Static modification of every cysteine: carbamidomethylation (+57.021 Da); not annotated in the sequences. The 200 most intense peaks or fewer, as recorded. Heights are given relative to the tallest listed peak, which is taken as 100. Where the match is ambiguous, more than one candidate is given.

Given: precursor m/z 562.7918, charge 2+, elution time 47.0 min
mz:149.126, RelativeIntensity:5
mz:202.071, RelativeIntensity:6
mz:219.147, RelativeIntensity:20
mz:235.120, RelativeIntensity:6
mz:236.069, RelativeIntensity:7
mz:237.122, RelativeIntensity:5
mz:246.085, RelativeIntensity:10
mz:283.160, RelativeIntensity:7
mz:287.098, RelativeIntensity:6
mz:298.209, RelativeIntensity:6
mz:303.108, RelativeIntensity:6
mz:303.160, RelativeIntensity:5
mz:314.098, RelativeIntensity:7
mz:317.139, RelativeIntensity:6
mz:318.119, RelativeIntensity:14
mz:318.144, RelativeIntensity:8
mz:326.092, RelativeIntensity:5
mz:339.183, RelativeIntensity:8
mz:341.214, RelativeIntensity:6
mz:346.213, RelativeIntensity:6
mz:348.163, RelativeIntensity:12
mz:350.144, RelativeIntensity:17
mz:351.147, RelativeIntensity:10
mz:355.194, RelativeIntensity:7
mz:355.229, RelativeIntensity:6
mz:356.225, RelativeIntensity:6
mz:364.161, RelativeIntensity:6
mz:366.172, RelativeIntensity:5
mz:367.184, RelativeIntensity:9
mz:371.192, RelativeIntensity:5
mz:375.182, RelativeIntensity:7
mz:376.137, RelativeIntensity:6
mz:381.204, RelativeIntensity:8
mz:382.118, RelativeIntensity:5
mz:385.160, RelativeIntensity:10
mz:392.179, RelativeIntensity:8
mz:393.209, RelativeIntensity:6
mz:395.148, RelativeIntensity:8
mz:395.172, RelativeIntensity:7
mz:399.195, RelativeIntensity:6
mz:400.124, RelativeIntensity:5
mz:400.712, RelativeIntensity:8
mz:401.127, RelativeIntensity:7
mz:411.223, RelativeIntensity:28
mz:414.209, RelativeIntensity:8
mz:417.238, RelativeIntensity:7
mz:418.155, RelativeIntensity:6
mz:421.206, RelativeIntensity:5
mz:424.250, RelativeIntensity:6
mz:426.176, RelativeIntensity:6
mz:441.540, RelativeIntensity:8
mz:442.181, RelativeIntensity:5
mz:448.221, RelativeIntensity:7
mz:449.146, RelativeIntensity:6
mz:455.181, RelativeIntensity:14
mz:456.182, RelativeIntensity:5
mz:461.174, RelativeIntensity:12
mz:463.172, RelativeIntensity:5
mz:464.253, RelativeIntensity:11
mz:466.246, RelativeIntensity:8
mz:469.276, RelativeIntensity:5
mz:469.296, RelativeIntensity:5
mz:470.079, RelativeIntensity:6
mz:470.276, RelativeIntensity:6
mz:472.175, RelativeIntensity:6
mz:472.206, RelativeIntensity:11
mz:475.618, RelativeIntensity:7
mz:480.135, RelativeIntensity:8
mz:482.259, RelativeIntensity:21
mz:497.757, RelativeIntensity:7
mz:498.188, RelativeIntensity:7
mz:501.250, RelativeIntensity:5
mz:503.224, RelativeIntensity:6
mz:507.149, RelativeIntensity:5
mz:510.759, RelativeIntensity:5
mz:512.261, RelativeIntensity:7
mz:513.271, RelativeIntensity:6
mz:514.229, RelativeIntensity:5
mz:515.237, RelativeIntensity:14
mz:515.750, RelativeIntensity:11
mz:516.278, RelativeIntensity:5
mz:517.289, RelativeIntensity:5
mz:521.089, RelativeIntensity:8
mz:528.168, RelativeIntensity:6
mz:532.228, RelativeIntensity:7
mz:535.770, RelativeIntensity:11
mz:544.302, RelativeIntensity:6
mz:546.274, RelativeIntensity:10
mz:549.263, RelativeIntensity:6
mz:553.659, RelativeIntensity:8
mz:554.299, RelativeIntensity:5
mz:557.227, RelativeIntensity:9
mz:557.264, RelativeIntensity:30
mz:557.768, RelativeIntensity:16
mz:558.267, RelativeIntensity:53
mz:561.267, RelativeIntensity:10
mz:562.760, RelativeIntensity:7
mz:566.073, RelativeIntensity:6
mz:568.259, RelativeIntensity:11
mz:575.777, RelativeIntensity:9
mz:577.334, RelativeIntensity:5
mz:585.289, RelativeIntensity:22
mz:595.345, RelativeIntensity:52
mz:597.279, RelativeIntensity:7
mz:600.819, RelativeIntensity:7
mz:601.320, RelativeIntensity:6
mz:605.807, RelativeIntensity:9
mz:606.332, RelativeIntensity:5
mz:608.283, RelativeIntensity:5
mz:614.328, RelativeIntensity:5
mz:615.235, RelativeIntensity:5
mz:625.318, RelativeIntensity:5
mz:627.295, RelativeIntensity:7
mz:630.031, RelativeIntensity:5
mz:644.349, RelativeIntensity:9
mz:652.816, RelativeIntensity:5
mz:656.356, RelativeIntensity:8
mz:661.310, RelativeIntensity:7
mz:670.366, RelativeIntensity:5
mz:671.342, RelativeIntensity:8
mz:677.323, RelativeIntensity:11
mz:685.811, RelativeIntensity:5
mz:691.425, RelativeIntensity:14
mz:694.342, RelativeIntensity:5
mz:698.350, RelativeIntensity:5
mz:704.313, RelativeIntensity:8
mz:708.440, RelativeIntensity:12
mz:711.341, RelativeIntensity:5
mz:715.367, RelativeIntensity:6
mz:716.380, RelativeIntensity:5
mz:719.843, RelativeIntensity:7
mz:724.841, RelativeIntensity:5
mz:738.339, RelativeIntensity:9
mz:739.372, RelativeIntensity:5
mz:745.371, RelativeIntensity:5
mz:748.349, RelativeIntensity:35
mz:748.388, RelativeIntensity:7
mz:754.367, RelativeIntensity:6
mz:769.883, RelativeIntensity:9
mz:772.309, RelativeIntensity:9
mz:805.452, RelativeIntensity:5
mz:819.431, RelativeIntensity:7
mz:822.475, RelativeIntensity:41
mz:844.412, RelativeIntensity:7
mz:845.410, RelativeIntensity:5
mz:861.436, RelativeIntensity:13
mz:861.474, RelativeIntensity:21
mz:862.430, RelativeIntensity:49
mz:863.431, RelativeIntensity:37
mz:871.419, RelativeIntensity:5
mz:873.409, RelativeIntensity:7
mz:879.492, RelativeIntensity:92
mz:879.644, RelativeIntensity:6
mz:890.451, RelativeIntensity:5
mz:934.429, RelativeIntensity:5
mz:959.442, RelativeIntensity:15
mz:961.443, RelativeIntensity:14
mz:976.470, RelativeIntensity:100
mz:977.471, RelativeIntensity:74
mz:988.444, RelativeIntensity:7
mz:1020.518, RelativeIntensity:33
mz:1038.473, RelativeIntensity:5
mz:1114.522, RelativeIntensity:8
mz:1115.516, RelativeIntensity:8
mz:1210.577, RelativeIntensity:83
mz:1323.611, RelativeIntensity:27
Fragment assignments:
m/z 303.108: b3
m/z 393.209: y3-H2O
m/z 400.124: b4-NH3
m/z 411.223: y3
m/z 464.253: y4-H2O
m/z 482.259: y4
m/z 577.334: y5-H2O
m/z 595.345: y5
m/z 625.318: b6-H2O
m/z 805.452: y7-NH3
m/z 822.475: y7
m/z 861.474: y8-H2O
m/z 879.492: y8
m/z 961.443: b9-NH3
Peptide matches:
1. NMGNILATYK (99%)
PTMs: none
Theoretical neutral mass: 1123.5696 Da
Mass error: -0.5 ppm
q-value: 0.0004
Neutral mass: 1123.569 Da
Likely interfering peptide: FVVEPHDLYLHCR (3+), giving b3 346.213, y3 472.206, y4 585.289, y6 861.436, y7 976.470, y9 1210.577

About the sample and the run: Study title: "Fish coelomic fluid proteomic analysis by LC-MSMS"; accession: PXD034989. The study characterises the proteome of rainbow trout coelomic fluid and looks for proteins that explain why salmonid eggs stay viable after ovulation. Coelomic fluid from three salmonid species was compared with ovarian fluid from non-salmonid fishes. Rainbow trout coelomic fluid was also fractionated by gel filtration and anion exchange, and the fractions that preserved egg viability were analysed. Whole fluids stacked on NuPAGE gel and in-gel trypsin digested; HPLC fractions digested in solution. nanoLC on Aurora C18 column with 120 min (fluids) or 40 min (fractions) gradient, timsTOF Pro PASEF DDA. Protease used: trypsin. Measurements were performed with timsTOF Pro as the instrument.